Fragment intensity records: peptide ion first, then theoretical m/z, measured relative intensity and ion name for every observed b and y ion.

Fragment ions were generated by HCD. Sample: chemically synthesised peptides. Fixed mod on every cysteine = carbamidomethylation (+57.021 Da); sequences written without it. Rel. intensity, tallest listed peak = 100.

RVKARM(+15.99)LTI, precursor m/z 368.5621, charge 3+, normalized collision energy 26
```text
132.102: 56% (y1)
228.158: 1% (b4^2)
233.150: 21% (y2)
256.177: 3% (b2)
306.209: 6% (b5^2)
379.726: 24% (b6^2)
384.272: 3% (b3)
436.268: 48% (b7^2)
486.792: 100% (b8^2)
720.407: 2% (y6)
```

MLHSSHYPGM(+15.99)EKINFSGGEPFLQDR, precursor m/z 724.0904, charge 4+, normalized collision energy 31
```text
175.119: 12% (y1)
245.132: 11% (b2)
290.146: 4% (y2)
347.160: 8% (b6^2)
382.191: 11% (b3)
388.208: 86% (y6^2)
418.204: 15% (y3)
428.692: 9% (b7^2)
469.223: 3% (b4)
531.289: 31% (y4)
625.955: 4% (b16^3)
678.357: 27% (y5)
693.314: 16% (b6)
706.984: 5% (b19^3)
739.335: 4% (b20^3)
764.358: 2% (b13^2)
775.410: 100% (y6)
821.379: 4% (b14^2)
856.377: 20% (b7)
904.452: 3% (y7)
921.438: 4% (y24^3)
938.429: 7% (b16^2)
961.474: 7% (y8)
995.451: 7% (b18^2)
1018.495: 16% (y9)
1019.489: 18% (y18^2)
1059.972: 12% (b19^2)
1105.527: 8% (y10)
1252.596: 4% (y11)
```

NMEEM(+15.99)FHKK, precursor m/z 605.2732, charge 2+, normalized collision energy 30
```text
147.113: 30% (y1)
246.091: 54% (b2)
275.208: 28% (y2)
375.133: 31% (b3)
412.267: 9% (y3)
482.731: 11% (y7^2)
504.176: 7% (b4)
548.252: 53% (y8^2)
559.335: 7% (y4)
706.370: 20% (y5)
835.413: 30% (y6)
964.456: 100% (y7)
1063.434: 18% (b8)
```

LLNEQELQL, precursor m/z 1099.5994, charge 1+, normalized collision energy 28
```text
132.102: 1% (y1)
227.175: 11% (b2)
260.160: 10% (y2)
341.218: 24% (b3)
373.245: 7% (y3)
470.261: 38% (b4)
502.287: 3% (y4)
598.320: 39% (b5)
630.346: 10% (y5)
727.362: 100% (b6)
759.388: 2% (y6)
840.446: 39% (b7)
873.431: 2% (y7)
968.505: 19% (b8)
986.515: 1% (y8)
```

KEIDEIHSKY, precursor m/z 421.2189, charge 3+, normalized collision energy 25
```text
182.081: 45% (y1)
199.108: 1% (y3^2)
258.145: 6% (b2)
267.637: 68% (y4^2)
310.176: 14% (y2)
324.179: 87% (y5^2)
371.229: 5% (b3)
388.701: 20% (y6^2)
397.208: 57% (y3)
433.224: 14% (b7^2)
446.214: 24% (y7^2)
476.740: 13% (b8^2)
486.256: 25% (b4)
502.756: 86% (y8^2)
534.267: 100% (y4)
540.788: 28% (b9^2)
567.277: 84% (y9^2)
615.298: 65% (b5)
647.351: 14% (y5)
728.383: 24% (b6)
776.394: 9% (y6)
865.441: 3% (b7)
891.421: 40% (y7)
952.473: 9% (b8)
1004.505: 1% (y8)
```

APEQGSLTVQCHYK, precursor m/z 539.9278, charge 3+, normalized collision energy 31
```text
147.113: 54% (y1)
169.097: 53% (b2)
310.176: 29% (y2)
417.700: 22% (y6^2)
447.235: 31% (y3)
468.224: 30% (y7^2)
596.793: 17% (y10^2)
607.266: 77% (y4)
683.336: 37% (b7)
735.324: 100% (y5)
736.335: 52% (b13^2)
784.384: 31% (b8)
834.393: 88% (y6)
935.440: 43% (y7)
1048.524: 18% (y8)
```

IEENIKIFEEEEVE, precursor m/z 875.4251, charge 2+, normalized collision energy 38
```text
148.060: 84% (y1)
243.134: 100% (b2)
247.129: 66% (y2)
372.177: 27% (b3)
486.219: 67% (b4)
599.304: 42% (b5)
727.398: 20% (b6)
840.483: 28% (b7)
987.551: 6% (b8)
1116.594: 9% (b9)
1245.636: 8% (b10)
```

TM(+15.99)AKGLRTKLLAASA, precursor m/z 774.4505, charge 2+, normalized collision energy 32
```text
177.087: 20% (y2)
248.124: 6% (y3)
249.090: 40% (b2)
319.161: 4% (y4)
320.127: 18% (b3)
432.245: 8% (y5)
448.222: 3% (b4)
502.289: 7% (b9^2)
545.329: 6% (y6)
558.832: 21% (b10^2)
614.890: 6% (y12^2)
615.374: 46% (b11^2)
650.409: 11% (y13^2)
650.892: 66% (b12^2)
686.411: 100% (b13^2)
729.927: 44% (b14^2)
930.573: 5% (y9)
1003.572: 7% (b9)
1100.679: 20% (y11)
1116.656: 12% (b10)
1228.774: 8% (y12)
1229.740: 10% (b11)
1299.811: 12% (y13)
```